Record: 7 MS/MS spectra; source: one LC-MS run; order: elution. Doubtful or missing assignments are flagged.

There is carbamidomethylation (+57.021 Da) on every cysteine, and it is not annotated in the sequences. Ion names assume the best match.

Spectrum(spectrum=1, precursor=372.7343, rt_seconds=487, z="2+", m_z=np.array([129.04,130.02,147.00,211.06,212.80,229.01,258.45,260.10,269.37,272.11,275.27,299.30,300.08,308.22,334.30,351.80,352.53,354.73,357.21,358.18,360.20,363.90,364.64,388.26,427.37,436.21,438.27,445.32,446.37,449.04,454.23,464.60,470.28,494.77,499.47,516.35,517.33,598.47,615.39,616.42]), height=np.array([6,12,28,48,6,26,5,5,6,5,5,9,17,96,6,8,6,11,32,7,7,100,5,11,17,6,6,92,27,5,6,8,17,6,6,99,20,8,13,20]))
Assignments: 363.90 p-18(2+), 516.35 y5, 308.22 y6(2+), 445.32 y4, 211.06 b2-18, 357.21 b4, 147.00 y1, 446.37 y4+i, 229.01 b2, 517.33 y5+i, 470.28 b5, 300.08 b3, 615.39 y6, 130.02 b1, 388.26 y3, 358.18 b4+i, 129.04 y1-18, 275.27 y2, 272.11 a3
Top hit: [Acetyl]-SVAGLKK [0.90]

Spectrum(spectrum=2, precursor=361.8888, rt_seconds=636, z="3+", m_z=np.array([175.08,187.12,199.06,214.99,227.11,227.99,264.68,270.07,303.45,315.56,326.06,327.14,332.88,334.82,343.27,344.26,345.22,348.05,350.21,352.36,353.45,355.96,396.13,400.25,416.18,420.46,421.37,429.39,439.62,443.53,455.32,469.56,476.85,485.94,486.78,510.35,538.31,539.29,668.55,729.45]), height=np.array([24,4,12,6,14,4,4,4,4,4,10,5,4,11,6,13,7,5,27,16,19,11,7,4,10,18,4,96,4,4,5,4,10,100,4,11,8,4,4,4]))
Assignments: none
Top hit: unidentified

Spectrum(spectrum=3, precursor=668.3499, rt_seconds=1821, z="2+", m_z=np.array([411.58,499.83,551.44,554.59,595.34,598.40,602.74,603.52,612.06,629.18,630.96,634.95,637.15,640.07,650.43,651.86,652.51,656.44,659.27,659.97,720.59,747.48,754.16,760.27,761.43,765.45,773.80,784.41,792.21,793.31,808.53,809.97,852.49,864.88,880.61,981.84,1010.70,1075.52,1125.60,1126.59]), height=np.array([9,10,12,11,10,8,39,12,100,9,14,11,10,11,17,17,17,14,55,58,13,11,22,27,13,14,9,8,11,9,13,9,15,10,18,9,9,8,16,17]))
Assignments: 612.06 y11(2+), 659.27 p-18(2+), 602.74 y11-18(2+), 652.51 y5, 1125.60 y10, 852.49 y7, 765.45 y6, 551.44 y4, 747.48 y6-18, 1010.70 y9
Top hit: LPDGTSLTQTFR [0.95]

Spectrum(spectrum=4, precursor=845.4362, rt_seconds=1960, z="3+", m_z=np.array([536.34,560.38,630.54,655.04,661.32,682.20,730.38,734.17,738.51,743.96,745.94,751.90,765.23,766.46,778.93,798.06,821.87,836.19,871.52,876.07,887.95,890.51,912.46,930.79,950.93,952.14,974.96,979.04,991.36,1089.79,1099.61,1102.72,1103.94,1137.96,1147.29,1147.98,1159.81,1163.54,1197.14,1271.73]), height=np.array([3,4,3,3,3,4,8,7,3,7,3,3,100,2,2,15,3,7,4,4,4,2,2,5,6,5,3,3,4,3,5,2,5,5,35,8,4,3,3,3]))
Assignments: none
Top hit: unidentified

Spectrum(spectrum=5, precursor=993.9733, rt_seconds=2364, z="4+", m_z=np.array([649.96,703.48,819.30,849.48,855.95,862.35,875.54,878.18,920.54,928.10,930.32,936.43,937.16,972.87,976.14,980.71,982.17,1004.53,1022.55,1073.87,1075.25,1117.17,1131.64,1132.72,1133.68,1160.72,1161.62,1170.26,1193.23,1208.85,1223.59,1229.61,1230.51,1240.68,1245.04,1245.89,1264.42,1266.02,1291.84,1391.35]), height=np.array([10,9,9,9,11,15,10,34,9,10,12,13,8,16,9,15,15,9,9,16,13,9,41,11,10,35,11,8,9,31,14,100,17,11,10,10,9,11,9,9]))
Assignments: none
Top hit: PLEKDPVAFPQLCQLCPGCGCSPTQPFFGYVGAFK [0.30]; else QSESEIIPERAFQSACPLPSCTPSAPTGSEREQAVR [0.20]
More than one peptide fits the precursor and some of the fragments.

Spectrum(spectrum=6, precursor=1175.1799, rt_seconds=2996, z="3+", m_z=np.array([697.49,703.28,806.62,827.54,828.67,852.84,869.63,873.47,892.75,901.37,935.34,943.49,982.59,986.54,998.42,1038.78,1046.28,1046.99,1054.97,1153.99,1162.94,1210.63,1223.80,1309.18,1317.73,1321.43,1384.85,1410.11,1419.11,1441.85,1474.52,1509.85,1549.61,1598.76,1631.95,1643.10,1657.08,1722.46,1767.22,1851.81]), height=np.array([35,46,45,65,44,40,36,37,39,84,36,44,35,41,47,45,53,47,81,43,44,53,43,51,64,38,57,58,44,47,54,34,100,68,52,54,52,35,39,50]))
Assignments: none
Top hit: unidentified

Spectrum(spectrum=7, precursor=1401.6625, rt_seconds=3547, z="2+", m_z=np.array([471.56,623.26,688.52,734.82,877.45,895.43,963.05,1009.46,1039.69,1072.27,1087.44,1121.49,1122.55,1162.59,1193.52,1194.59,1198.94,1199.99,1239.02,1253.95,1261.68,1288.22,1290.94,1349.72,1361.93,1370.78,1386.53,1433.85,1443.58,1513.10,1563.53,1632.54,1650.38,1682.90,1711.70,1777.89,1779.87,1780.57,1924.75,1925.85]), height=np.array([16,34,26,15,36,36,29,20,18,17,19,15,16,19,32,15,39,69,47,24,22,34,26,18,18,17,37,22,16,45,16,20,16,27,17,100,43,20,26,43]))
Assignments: 1777.89 y16, 1239.02 y21(2+), 1925.85 b16, 1779.87 b15-18, 877.45 y8, 1193.52 y11, 963.05 y17(2+), 1924.75 y17, 1122.55 b9, 1194.59 y11+i
Top hit: VLLDNYCFPENLMGMQAAIEQAM[Oxidation]K [0.90]

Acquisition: Organism(s): Rattus norvegicus. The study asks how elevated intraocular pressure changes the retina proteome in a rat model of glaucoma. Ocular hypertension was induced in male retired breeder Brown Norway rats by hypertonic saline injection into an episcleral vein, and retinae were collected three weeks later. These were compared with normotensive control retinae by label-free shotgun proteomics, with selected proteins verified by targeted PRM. Sample conditions: strain: Brown Norway; material: retina. Cleavage enzyme: trypsin. Spectra from LTQ Orbitrap Velos. MS2 resolution: low (0.5 m/z tolerance).